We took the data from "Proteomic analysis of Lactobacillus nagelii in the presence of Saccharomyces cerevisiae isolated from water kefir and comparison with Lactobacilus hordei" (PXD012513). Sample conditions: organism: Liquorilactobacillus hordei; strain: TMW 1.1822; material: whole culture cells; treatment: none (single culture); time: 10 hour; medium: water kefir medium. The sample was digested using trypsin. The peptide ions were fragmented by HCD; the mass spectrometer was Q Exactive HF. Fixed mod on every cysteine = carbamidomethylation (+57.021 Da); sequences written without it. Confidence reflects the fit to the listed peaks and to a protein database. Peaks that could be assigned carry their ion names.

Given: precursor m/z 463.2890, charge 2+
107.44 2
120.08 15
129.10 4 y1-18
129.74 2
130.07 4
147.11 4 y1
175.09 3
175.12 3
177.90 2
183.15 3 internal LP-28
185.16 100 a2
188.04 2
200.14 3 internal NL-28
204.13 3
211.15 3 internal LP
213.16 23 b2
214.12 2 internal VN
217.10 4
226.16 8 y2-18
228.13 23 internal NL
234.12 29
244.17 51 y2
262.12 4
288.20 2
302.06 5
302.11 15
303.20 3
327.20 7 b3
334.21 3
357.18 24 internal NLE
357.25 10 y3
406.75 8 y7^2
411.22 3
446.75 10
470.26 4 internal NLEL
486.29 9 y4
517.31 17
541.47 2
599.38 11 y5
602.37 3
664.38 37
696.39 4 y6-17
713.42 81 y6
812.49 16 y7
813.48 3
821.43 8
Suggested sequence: LVNLELPK, 99%
Precursor error: -1.0 ppm
Share of listed intensity explained: 69%
Cleavages seen: 7 of 7
Observed mass: 924.563 Da
Order not shown by the fragments: none